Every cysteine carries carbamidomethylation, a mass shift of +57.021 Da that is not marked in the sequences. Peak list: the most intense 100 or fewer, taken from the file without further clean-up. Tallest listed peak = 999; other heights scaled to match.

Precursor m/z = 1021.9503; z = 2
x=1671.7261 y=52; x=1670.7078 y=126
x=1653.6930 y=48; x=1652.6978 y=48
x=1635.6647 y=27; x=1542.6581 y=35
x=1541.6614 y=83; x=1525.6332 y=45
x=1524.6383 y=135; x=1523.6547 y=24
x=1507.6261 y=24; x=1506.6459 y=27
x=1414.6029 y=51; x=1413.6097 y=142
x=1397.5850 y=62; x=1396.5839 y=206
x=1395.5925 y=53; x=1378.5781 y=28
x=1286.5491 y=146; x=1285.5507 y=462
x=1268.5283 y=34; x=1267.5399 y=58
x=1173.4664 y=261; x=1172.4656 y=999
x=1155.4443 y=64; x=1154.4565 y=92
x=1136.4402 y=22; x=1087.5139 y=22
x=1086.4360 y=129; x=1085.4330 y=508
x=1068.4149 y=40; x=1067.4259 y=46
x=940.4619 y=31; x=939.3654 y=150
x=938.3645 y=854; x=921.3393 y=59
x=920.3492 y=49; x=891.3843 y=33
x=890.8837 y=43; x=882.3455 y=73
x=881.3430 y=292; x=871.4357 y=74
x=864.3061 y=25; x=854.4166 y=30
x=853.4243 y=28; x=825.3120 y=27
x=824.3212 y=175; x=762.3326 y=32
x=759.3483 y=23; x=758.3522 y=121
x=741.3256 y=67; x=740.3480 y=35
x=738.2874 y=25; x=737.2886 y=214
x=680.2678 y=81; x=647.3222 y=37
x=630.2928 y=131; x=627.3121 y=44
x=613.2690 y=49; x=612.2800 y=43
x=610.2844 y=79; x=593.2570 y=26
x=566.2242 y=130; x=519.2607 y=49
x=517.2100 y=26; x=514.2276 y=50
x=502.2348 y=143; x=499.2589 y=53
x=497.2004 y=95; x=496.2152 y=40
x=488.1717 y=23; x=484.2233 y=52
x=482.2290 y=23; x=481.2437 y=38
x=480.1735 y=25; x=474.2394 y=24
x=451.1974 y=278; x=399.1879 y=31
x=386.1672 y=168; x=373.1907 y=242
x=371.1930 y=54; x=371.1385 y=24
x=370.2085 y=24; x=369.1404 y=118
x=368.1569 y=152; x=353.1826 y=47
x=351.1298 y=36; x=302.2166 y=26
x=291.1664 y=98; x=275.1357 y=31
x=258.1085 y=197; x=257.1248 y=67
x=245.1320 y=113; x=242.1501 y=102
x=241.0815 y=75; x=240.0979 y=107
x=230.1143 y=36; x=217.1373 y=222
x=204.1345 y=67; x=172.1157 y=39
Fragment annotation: y2 (204.13) | a2 (217.14) | internal QE-CO (230.11) | internal QE-H2O (240.10) | internal LQ (242.15) | b2 (245.13) | internal QQ (257.12) | internal QE (258.11) | y3 (291.17) | internal LQE-H2O (353.18) | internal QEQ-H2O (368.16) | internal QQL (370.21) | internal LQE (371.19) | b3 (373.19) | internal QEQ (386.17) | y4 (451.20) | a4 (474.24) | b4-H2O (484.22) | b4 (502.23) | internal QEQQ (514.23) | y5 (566.22) | b5-H2O (612.28) | b5-NH3 (613.27) | b5 (630.29) | y6 (680.27) | y7 (737.29) | y7 iso1 (738.29) | b6-NH3 (741.33) | b6 (758.35) | y15-H2O++ (762.33) | y8 (824.32) | b7-H2O (853.42) | b7-NH3 (854.42) | b7 (871.44) | y9 (881.34) | y9 iso1 (882.35) | y17-H2O++ (890.88) | y17-H2O++ iso1 (891.38) | y10-H2O (920.35) | y10-NH3 (921.34) | y10 (938.36) | y10 iso1 (939.37) | b8-H2O (940.46) | y11-H2O (1067.43) | y11-NH3 (1068.41) | y11 (1085.43) | y11 iso1 (1086.44) | y12-H2O (1154.46) | y12-NH3 (1155.44) | y12 (1172.47) | y12 iso1 (1173.47) | y13-H2O (1267.54) | y13 (1285.55) | y13 iso1 (1286.55) | y14-H2O (1395.59) | y14-NH3 (1396.58) | y14-NH3 iso1 (1397.59) | y14 (1413.61) | y14 iso1 (1414.60) | y15-H2O (1523.65) | y15-NH3 (1524.64) | y15-NH3 iso1 (1525.63) | y15 (1541.66) | y15 iso1 (1542.66) | y16-H2O (1652.70) | y16-H2O iso1 (1653.69) | y16 (1670.71)
Candidate sequences:
#1 MLQEQQLSFGGSGNDCSGK - almost certain, 99%
PTMs: only the fixed ones
Share of listed intensity explained: 87%
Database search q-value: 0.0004
Measured neutral mass: 2041.886 Da

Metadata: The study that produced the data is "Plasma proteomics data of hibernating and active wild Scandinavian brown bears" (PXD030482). Material from Ursus arctos arctos was analysed. Experimental condition: material: blood plasma (EDTA); extract: 50K MWCO filter permeate. Protease for the digest: trypsin. How were the spectra acquired? On Q Exactive HF, using HCD.